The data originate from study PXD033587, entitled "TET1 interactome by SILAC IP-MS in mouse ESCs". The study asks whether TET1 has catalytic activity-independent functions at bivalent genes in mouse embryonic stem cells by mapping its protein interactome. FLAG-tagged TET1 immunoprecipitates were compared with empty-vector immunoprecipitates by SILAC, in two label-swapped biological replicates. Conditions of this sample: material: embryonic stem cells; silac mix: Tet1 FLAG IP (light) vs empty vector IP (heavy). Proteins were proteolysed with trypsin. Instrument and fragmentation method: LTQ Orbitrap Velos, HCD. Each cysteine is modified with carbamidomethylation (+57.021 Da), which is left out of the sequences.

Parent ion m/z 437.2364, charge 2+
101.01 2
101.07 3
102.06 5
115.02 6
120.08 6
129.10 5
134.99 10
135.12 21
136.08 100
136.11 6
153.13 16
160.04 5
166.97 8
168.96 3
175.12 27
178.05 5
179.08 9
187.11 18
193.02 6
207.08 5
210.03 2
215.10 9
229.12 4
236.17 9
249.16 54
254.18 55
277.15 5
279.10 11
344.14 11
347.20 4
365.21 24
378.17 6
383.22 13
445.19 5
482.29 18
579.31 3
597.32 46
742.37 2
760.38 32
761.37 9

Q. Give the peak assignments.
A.
mz,ion
153.13,y1+
254.18,y2+
383.22,y3+
482.29,y4+
597.32,y5+
760.38,y6+
277.15,b2+
135.12,y1-H2O+
136.11,y1-NH3+
236.17,y2-H2O+
365.21,y3-H2O+
579.31,y5-H2O+
742.37,y6-H2O+
249.16,a2+
187.11,internal DV-CO
215.10,internal DV
229.12,internal VE
279.10,internal YD
344.14,internal DVE
378.17,internal YDV
445.19,internal DVET
102.06,imm(E)
136.08,imm(Y)

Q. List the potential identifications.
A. LYDVETK(+6)
Chance of being right: 99%
Other candidates: none

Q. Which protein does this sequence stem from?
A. SCY1-like protein 2 (Scyl2, Q8CFE4), residues 149 to 155.

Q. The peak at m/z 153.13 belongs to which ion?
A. m/z 153.13, ion y1+, the last residue (K), charge 1+.

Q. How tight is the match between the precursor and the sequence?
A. Referenced to the computed m/z of 437.2366, the error is -0.5 ppm.

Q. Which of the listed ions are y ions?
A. y1, y2, y3, y4, y5 and y6.